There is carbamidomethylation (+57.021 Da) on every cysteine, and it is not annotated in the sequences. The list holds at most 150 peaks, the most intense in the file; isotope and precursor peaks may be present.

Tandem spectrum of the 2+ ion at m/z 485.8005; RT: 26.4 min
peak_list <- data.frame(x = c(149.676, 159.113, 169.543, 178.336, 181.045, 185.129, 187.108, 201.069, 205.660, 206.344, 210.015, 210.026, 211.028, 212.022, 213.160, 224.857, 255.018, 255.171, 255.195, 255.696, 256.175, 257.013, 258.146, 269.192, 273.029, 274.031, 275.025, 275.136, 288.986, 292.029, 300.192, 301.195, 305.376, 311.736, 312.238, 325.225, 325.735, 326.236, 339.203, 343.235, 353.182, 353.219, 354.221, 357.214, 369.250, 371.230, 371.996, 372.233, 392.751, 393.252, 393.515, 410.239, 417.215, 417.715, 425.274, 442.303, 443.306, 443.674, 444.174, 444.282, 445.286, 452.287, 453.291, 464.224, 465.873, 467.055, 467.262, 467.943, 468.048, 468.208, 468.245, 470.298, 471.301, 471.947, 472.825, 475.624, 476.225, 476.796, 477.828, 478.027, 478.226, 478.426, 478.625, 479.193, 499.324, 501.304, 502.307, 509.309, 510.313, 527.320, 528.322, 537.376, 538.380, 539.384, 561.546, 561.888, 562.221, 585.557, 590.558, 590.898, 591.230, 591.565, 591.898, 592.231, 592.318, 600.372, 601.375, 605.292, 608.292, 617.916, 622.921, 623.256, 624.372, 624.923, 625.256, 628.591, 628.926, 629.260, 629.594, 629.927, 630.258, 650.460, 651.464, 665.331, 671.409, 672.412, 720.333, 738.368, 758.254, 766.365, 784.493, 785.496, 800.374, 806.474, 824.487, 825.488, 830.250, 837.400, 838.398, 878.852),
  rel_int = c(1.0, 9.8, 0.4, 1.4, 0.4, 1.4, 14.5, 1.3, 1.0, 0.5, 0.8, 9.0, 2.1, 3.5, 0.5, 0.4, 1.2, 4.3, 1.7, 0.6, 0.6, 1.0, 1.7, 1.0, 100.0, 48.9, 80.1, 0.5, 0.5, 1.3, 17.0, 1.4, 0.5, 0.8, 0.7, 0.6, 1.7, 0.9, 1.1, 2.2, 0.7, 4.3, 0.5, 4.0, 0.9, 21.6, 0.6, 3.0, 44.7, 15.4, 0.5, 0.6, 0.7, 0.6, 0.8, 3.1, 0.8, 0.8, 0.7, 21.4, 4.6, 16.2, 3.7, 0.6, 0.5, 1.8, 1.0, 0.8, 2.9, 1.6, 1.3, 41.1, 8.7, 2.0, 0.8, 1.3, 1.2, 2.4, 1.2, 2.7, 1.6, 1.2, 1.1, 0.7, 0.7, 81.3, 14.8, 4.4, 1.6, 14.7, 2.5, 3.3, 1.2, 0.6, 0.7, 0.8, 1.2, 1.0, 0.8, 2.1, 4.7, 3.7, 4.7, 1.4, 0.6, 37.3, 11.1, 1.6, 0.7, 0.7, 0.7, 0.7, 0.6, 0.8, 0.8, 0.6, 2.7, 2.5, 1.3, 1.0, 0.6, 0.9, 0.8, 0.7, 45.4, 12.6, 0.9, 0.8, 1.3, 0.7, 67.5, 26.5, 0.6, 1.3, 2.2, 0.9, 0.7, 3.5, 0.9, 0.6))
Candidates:
- SVIAVGPSLK, high
Mods: none | Molecular formula: C44H79N11O13 | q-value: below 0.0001 | Neutral mass: 969.586 Da | Residues the ladder does not order: S1-V2, S8-L9
Annotation: 159.113 -> a2, 185.129 -> internal-IA, 187.108 -> b2, 213.160 -> internal-VI, 300.192 -> b3, 301.195 -> b3 isotope, 343.235 -> a4, 353.219 -> b4-H2O, 354.221 -> b4-H2O isotope, 371.230 -> b4, 372.233 -> b4 isotope, 392.751 -> y8 2+, 393.252 -> y8 2+ isotope, 442.303 -> a5, 443.306 -> a5 isotope, 444.282 -> y4, 445.286 -> y4 isotope, 452.287 -> b5-H2O, 453.291 -> b5-H2O isotope, 470.298 -> b5, 471.301 -> b5 isotope, 476.796 -> prec-H2O 2+, 499.324 -> a6, 501.304 -> y5, 502.307 -> y5 isotope, 509.309 -> b6-H2O, 510.313 -> b6-H2O isotope, 527.320 -> b6, 528.322 -> b6 isotope, 600.372 -> y6, 601.375 -> y6 isotope, 624.372 -> b7, 671.409 -> y7, 672.412 -> y7 isotope, 784.493 -> y8, 785.496 -> y8 isotope, 806.474 -> b9-H2O, 824.487 -> b9, 825.488 -> b9 isotope

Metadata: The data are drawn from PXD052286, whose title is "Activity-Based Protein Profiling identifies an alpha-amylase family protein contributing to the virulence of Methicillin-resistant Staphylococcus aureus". Origin (species): Staphylococcus aureus. Recorded for this sample: strain: USA300 JE2; material: cells; medium: tryptic soy agar with 100 mM MgCl2; time: 24 h growth; extract: streptavidin enrichment of probe-labelled proteins. Proteolysis was carried out with trypsin. Instrument and fragmentation method: LTQ Orbitrap, CID.